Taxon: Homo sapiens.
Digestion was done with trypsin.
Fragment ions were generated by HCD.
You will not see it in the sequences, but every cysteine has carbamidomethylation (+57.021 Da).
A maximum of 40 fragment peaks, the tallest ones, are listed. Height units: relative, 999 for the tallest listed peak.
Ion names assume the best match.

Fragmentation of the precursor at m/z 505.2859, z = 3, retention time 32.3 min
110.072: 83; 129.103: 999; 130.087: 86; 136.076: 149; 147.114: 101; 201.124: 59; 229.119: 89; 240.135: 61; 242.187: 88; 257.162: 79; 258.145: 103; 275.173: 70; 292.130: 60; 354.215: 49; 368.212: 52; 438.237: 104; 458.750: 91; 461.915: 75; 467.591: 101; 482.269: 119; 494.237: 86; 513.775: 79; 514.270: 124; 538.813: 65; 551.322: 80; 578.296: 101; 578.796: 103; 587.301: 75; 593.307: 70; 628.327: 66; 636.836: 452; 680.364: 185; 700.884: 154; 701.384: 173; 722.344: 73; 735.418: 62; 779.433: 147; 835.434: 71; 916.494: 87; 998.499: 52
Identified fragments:
m/z 110.072: H immonium
m/z 129.103: y1-H2O
m/z 130.087: y1-NH3
m/z 136.076: Y immonium
m/z 147.114: y1
m/z 201.124: int. VE-CO
m/z 229.119: int. VE
m/z 242.187: b2
m/z 257.162: y2-H2O
m/z 258.145: y2-NH3
m/z 275.173: y2
m/z 292.130: int. YQ
m/z 368.212: b6(2+)
m/z 438.237: y3
m/z 458.750: y7(2+)
m/z 467.591: y11(3+)
m/z 482.269: b8(2+)
m/z 494.237: int. VEQH
m/z 513.775: y8-H2O(2+)
m/z 514.270: y8-NH3(2+)
m/z 538.813: b9(2+)
m/z 551.322: y4
m/z 578.296: y9-H2O(2+)
m/z 578.796: y9-H2O(2+) isotope
m/z 587.301: y9(2+)
m/z 628.327: y10-NH3(2+)
m/z 636.836: y10(2+)
m/z 680.364: y5
m/z 700.884: y11(2+)
m/z 701.384: y11(2+) isotope
m/z 735.418: b6
m/z 779.433: y6
m/z 916.494: y7
Best match: LKVEQHVELYQK
Confidence in the match: confident
Formula: C69H112N18O20
Monoisotopic mass: 1512.8300 Da
Share of listed intensity explained: 91%
Backbone bonds with an ion: 10 of 11
Protein: Transforming growth factor beta-1 proprotein (TGFB1, P01137)
Location: 162-173
Residues whose order the peaks leave open: E4-Q5